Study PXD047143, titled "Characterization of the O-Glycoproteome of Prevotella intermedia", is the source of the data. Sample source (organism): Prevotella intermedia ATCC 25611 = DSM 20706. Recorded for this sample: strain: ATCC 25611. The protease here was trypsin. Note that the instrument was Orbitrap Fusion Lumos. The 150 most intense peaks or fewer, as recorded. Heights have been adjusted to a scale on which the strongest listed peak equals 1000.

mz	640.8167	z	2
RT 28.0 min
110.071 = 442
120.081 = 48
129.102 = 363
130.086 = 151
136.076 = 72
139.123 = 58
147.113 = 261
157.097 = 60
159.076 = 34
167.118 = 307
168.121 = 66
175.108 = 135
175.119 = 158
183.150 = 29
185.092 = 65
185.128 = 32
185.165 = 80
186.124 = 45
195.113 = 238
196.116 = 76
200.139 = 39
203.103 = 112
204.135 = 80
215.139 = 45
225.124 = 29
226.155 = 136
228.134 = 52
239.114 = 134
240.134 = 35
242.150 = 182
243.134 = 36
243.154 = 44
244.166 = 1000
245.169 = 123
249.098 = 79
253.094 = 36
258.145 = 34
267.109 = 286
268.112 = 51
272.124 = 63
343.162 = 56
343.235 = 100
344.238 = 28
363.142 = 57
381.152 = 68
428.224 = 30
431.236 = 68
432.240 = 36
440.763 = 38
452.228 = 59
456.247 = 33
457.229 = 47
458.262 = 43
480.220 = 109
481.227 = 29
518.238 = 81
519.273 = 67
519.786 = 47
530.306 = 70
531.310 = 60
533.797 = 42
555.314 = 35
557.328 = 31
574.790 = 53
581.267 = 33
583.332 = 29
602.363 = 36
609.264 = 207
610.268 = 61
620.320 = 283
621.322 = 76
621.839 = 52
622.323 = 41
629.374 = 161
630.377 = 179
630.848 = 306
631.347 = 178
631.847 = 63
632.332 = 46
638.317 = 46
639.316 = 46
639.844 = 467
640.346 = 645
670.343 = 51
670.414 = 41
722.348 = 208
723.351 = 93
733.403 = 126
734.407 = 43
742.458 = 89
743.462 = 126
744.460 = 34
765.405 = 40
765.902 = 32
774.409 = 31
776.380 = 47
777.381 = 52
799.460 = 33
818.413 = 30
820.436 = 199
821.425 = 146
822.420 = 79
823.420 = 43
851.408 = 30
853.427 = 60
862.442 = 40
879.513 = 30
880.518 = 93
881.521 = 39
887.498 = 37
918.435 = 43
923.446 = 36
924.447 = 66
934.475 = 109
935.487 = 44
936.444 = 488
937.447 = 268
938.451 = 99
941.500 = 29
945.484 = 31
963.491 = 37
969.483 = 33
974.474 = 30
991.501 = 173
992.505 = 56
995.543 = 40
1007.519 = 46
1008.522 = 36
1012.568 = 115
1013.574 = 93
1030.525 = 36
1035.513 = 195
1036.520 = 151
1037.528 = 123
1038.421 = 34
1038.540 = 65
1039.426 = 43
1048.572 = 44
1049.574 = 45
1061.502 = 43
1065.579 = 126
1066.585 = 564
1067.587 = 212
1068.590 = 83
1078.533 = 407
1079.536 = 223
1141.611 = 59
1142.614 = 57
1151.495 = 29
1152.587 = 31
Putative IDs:
1. TTSGNSITNMVR	99%
Elemental formula: C50H89N17O20S; Measured neutral mass: 1279.619 Da
Assignments:
175.108 a2
175.119 y1
185.092 b2-H2O
203.103 b2
272.124 b3-H2O
519.273 y4
620.320 y5
621.322 y5 isotope
622.323 y5 2nd isotope
733.403 y6
734.407 y6 isotope
820.436 y7
934.475 y8
974.474 y9-NH3
991.501 y9
992.505 y9 isotope
1061.502 y10-NH3
1078.533 y10
1079.536 y10 isotope